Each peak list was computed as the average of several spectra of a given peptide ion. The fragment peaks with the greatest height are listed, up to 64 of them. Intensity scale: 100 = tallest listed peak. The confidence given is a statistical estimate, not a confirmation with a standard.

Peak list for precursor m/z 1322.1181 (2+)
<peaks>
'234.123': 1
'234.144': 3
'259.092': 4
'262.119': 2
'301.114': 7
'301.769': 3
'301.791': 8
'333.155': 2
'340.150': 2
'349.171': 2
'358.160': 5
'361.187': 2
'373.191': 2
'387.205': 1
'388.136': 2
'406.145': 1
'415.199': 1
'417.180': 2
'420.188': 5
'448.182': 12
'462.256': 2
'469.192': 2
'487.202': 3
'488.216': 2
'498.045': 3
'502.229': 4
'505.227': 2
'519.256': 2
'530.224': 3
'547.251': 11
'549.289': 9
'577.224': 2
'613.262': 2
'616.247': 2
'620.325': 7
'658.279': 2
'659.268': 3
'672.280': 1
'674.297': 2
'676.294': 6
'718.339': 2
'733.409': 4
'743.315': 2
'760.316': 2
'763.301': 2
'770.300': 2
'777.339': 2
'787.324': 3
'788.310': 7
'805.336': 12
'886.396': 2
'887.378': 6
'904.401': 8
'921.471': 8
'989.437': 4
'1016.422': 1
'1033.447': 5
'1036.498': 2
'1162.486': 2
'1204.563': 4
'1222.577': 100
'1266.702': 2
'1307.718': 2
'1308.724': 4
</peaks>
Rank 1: H(+79.97)LGVEASLKPT(+79.97)KWDGMLASLDSK
Confidence in the match: 0.65
Other candidates: H(+79.97)LGVEAS(+79.97)LKPTKWDGMLASLDSK (confidence 0.35)
Matched peaks for the leading candidate: 234.144 [y2], 349.171 [y3], 373.191 [internal GMLA], 388.136 [b3], 417.180 [internal DGML], 462.256 [y4], 469.192 [b4-18], 487.202 [b4], 549.289 [y5], 616.247 [b5], 620.325 [y6], 733.409 [y7], 921.471 [y9], 1036.498 [y10], 1204.563 [y11-18], 1222.577 [y11]

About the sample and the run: Species: Escherichia coli. Fragment ions were generated by HCD.